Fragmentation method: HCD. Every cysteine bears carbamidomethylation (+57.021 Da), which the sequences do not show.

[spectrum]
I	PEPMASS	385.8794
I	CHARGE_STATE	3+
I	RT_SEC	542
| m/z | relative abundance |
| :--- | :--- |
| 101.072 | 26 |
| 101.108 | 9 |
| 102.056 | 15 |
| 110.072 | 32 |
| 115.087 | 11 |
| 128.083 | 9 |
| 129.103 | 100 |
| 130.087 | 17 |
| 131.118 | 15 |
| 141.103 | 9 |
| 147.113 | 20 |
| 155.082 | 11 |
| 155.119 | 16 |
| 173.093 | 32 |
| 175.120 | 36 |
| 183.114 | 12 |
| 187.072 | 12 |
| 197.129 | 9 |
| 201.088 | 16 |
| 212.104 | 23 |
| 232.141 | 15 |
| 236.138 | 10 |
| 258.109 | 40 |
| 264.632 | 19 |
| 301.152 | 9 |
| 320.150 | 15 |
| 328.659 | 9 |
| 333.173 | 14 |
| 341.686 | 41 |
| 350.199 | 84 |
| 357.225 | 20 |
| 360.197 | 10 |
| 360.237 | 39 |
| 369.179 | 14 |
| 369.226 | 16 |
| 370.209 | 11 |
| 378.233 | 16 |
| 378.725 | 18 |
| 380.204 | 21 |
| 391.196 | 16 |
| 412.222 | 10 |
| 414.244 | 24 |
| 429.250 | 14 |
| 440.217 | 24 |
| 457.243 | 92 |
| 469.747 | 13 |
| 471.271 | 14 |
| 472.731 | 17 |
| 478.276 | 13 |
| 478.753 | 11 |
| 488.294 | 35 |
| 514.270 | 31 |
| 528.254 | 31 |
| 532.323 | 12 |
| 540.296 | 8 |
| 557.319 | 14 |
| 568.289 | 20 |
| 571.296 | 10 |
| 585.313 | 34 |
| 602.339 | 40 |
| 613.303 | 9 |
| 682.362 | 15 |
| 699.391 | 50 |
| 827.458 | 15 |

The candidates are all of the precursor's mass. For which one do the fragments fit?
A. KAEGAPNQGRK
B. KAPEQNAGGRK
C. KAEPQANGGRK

A; KAEGAPNQGRK.

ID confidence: 0.99
Annotation:
  147.113 y(1) +K
  360.237 y(3) +GR
  488.294 y(4) +Q
  602.339 y(5) +N
  699.391 y(6) +P
  350.199 y(6)^2
  827.458 y(8) +GA
  478.753 y(9)^2 +E
  514.270 y(10)^2 +A
  457.243 b(5)
  129.103 y(1)-H2O
  130.087 y(1)-NH3
  471.271 y(4)-NH3
  236.138 y(4)-NH3^2
  585.313 y(5)-NH3
  682.362 y(6)-NH3
  341.686 y(6)-NH3^2
  469.747 y(9)-H2O^2
  183.114 b(2)-NH3
  369.179 b(4)-NH3
  440.217 b(5)-NH3
  101.108 a(1)
  429.250 a(5)
  380.204 precursor-NH3^3
  173.093 int. AE-CO
  187.072 int. EG
  201.088 int. AE
  212.104 int. PN
  258.109 int. AEG
  101.072 imm(Q)
  102.056 imm(E)